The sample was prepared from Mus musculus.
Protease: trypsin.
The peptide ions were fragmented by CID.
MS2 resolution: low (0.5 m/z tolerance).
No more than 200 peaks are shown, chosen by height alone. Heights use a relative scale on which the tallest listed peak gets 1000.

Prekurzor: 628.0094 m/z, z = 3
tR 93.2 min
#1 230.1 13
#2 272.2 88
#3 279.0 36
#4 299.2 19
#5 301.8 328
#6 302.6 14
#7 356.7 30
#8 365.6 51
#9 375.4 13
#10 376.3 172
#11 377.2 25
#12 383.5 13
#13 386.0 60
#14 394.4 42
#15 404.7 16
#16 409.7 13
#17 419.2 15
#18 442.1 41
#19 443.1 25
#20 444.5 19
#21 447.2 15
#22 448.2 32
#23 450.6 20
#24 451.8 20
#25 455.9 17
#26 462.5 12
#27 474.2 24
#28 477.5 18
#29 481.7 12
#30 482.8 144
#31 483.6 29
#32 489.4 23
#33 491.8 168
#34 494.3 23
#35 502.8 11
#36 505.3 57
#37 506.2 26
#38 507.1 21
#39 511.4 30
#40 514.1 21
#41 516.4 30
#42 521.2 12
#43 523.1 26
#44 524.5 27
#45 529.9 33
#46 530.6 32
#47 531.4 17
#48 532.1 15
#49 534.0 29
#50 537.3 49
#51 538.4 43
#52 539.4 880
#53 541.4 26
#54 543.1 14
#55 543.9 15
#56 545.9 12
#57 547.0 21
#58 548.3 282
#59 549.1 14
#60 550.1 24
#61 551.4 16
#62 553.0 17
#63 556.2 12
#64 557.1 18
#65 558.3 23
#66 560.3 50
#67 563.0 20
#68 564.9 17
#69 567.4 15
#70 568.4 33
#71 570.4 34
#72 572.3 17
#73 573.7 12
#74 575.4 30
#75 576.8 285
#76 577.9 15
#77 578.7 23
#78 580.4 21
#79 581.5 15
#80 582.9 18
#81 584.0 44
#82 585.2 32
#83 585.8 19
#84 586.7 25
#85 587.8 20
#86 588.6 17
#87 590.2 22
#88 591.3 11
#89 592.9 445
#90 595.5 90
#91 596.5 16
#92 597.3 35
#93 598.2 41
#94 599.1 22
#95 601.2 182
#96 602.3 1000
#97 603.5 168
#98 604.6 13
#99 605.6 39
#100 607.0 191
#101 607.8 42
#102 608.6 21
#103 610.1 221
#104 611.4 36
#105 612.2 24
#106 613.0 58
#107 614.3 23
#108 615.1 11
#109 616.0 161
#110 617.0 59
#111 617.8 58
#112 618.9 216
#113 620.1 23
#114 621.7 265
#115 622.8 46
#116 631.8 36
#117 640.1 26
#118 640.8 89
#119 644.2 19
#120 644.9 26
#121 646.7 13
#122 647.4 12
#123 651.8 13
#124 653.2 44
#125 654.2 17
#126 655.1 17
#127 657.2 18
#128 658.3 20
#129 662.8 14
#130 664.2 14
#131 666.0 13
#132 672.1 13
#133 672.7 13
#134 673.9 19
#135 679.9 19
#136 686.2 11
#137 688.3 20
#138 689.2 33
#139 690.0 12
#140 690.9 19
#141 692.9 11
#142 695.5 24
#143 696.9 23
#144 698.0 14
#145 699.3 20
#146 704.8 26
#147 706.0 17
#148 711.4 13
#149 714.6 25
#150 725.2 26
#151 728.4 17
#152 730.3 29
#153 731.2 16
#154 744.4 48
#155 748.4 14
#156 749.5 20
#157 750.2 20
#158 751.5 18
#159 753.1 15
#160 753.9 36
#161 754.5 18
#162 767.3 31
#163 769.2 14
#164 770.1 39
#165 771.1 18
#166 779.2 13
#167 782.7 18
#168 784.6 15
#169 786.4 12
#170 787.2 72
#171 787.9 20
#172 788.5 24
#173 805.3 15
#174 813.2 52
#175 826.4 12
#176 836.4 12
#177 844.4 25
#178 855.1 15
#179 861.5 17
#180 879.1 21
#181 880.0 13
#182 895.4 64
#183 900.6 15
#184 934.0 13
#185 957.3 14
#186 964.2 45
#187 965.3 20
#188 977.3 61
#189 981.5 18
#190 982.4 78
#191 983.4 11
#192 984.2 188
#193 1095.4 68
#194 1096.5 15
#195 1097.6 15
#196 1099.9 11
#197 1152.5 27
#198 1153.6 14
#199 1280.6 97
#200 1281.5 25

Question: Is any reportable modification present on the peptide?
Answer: Yep: a TMT 6/10/11-plex tag on the N-terminus and a TMT 6/10/11-plex tag on K12.

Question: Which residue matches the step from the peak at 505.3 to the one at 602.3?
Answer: Observed difference: 97.0. Matching residue: proline (P). Residue mass: 97.1.

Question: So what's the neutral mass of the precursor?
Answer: 1881.006 Da. Working: subtract the proton mass 1.00728 from the m/z, then multiply by 3.

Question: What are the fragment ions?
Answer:
| m/z | ion |
|---|---|
| 376.3 | y1 |
| 505.3 | y2 |
| 602.3 | y3 |
| 301.8 | y3++ |
| 730.3 | y4 |
| 494.3 | y7++ |
| 558.3 | y8++ |
| 653.2 | b3 |
| 767.3 | b4 |
| 895.4 | b5 |
| 982.4 | b6 |
| 491.8 | b6++ |
| 1095.4 | b7 |
| 548.3 | b7++ |
| 1152.5 | b8 |
| 576.8 | b8++ |
| 1280.6 | b9 |
| 640.8 | b9++ |
| 482.8 | b6-H2O++ |
| 539.4 | b7-H2O++ |
| 654.2 | b3 isotope |
| 731.2 | y4 isotope |
| 983.4 | b6 isotope |
| 1096.5 | b7 isotope |
| 1153.6 | b8 isotope |
| 1281.5 | b9 isotope |

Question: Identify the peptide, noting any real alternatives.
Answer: (+229.16)-FEFNQSLGQPEK(+229.16)
Estimated confidence: almost certain, 99%
Other candidates: none

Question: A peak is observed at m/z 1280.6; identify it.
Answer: The annotation at m/z 1280.6 is b9, which stands for the first 9 residues (FEFNQSLGQ), charge 1+.

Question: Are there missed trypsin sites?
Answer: No missed sites.